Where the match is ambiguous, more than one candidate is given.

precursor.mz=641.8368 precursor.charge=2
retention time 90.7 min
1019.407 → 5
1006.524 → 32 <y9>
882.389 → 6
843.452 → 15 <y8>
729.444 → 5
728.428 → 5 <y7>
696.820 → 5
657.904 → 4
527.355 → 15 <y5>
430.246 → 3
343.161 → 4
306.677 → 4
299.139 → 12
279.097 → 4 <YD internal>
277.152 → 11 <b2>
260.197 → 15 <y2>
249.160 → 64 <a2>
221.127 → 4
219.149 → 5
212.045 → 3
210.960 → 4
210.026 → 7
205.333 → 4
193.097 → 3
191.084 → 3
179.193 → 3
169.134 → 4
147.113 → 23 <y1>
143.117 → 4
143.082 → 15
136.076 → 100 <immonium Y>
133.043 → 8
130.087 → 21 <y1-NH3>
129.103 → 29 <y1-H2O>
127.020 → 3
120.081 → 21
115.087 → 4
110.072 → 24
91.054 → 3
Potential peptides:
* IYYDNSPAVLK [0.99]
Molecular formula: C60H91N13O18; Monoisotopic mass: 1281.6605 Da; Intensity explained: 66%; Backbone bonds with an ion: 6 of 10; Neutral mass: 1281.659 Da

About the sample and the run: Sample details: organism: Helicobacter pylori. Protein digestion was performed with trypsin.